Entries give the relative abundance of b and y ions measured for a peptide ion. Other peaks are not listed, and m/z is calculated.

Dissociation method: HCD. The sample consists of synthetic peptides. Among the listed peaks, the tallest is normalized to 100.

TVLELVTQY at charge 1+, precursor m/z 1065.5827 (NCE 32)
182.08	1	y1
201.12	43	b2
310.14	7	y2
314.21	45	b3
411.19	8	y3
443.25	100	b4
510.26	1	y4
556.33	38	b5
623.34	1	y5
655.40	7	b6
756.45	2	b7
884.51	1	b8

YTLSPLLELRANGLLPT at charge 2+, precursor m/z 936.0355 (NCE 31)
120.07	1	y1
217.12	100	y2
265.12	13	b2
330.20	8	y3
378.20	3	b3
465.23	6	b4
562.29	1	b5
675.37	1	b6
686.39	1	b12^2
714.90	1	b13^2
771.44	1	b14^2
788.46	1	b7
841.49	3	y8
917.50	1	b8
954.57	5	y9
1030.58	1	b9
1083.62	6	y10
1186.68	1	b10
1196.70	4	y11
1257.72	1	b11
1309.78	2	y12
1371.76	1	b12
1406.84	26	y13
1428.78	2	b13
1493.87	6	y14
1541.87	9	b14
1606.95	2	y15
1654.95	19	b15

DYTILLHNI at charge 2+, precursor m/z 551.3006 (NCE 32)
132.10	4	y1
246.14	14	y2
279.10	58	b2
380.15	37	b3
383.20	100	y3
493.23	6	b4
496.29	39	y4
609.37	68	y5
722.46	36	y6
823.50	49	y7